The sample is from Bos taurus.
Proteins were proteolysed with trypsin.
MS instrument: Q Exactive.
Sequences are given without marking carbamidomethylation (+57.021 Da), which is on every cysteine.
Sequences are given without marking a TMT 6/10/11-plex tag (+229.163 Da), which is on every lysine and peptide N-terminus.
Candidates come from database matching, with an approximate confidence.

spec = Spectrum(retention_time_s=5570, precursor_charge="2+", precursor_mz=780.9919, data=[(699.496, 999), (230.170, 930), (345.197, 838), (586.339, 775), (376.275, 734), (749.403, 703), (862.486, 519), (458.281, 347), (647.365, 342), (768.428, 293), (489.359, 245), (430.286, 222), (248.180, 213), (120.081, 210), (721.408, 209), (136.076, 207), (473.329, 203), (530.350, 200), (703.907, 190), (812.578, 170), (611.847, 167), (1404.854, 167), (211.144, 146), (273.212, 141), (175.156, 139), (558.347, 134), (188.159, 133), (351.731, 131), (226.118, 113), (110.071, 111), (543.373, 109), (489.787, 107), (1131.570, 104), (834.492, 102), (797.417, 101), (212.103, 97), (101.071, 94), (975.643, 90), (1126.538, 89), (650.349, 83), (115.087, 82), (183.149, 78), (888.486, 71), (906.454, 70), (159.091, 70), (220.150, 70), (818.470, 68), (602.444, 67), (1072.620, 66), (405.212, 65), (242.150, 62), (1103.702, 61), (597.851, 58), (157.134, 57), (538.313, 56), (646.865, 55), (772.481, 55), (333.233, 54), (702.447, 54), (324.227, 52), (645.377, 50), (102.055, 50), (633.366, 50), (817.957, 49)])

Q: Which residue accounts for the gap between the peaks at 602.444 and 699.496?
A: Here the gap is 97.052, a match for proline (P) with its residue mass of 97.053.

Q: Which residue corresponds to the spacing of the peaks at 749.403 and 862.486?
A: Peak-to-peak difference 113.083; matches leucine or isoleucine (L/I), residue mass 113.084.

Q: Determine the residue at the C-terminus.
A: Lysine (K).

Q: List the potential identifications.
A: DIQYLPLIK [99%]

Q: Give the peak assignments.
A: imm. Q = 101.071, imm. Y = 136.076, internal-LP-28 = 183.149, internal-LP = 211.144, intact tag = 230.170, internal-IQ = 242.150, internal-LPL = 324.227, b1 = 345.197, y1 = 376.275, internal-IQY = 405.212, a2 = 430.286, b2 = 458.281, y2 = 489.359, a3 = 558.347, b3 = 586.339, y3 = 602.444, y4 = 699.496, a4 = 721.408, b4 = 749.403, precursor-17^2 = 772.481, y5 = 812.578, a5 = 834.492, b5 = 862.486, y6 = 975.643, b7 = 1072.620, y7 = 1103.702

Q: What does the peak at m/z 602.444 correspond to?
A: m/z 602.444 is y3: the last 3 residues (LIK), charge 1+.

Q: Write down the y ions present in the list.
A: y1, y2, y3, y4, y5, y6 and y7.

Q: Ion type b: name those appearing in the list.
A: b1, b2, b3, b4, b5 and b7.

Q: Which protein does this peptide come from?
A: Fibrinogen alpha chain (FGA, P02672), residues 220 to 228.